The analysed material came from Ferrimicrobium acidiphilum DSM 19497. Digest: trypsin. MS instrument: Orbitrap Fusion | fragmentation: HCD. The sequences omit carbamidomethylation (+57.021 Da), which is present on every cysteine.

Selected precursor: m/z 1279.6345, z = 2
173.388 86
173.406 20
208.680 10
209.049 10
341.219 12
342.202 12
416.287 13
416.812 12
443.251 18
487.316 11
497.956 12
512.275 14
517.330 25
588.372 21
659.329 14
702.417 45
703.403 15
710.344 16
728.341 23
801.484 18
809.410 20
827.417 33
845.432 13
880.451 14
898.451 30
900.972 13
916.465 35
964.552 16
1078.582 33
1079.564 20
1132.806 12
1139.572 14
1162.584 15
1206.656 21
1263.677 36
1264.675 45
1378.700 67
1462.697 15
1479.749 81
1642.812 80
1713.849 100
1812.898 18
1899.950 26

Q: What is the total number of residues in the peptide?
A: It has 24 residues.

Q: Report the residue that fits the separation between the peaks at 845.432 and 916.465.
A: For a gap of 71.033, the match is alanine (A), with residue mass 71.037.

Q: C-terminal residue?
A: Lysine, i.e. K.

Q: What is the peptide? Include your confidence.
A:
1. N[Deamidated]LLTSESVAYTN[Deamidated]GQNYVNATGLVK, fairly high, 95%

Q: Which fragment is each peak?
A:
1713.849  y16
1479.749  y14
1642.812  y15
1378.700  y13
702.417  y7
1264.675  y12 13C
1263.677  y12
916.465  b9
1078.582  y10
827.417  b8-H2O
898.451  b9-H2O
1899.950  y18
517.330  y5
728.341  b7-H2O
588.372  y6
1206.656  y11
443.251  b4
1812.898  y17
801.484  y8
964.552  y9
1462.697  b14-H2O
1162.584  b11-H2O
512.275  b5-H2O
659.329  b6
845.432  b8
416.287  y4
342.202  b3

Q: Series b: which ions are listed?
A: b3, b4, b6, b8 and b9.

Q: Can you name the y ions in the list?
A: y4, y5, y6, y7, y8, y9, y10, y11, y12, y13, y14, y15, y16, y17 and y18.